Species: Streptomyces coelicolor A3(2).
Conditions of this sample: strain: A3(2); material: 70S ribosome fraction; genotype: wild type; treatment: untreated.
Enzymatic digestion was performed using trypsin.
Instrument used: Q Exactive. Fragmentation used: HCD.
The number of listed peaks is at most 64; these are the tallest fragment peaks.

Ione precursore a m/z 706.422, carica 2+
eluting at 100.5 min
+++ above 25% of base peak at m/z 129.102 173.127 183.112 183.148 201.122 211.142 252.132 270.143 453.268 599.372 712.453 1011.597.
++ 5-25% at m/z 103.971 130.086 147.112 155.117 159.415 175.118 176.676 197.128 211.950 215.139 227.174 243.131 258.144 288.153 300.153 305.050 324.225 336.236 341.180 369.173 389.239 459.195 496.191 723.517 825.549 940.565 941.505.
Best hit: ISSIADLLPLLEK
Probability correct: 99%
Lower-ranked matches: none close
PTMs: none
Molecular formula: C65H114N14O20
Share of listed intensity explained: 82%
Backbone bonds with an ion: 9 of 12
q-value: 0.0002
From protein: Chaperonin GroEL 1 (groEL1, P40171)
Location: 225-237
Residues the ladder does not order: I1-S2, P9-L10, L11-E12
Peak labels: 129.102 (y1-H2O+), 130.086 (y1-NH3+), 147.112 (y1+), 173.127 (a2+), 183.112 (b2-H2O+), 183.148 (internal LP-CO), 201.122 (b2+), 211.142 (internal LP), 215.139 (internal LE-CO), 227.174 (internal LL), 243.131 (internal LE), 258.144 (y2-H2O+), 270.143 (b3-H2O+), 288.153 (b3+), 300.153 (internal IAD), 324.225 (internal LLP), 389.239 (y3+), 453.268 (internal PLLE), 599.372 (y5+), 712.453 (y6+), 825.549 (y7+), 940.565 (y8+), 1011.597 (y9+)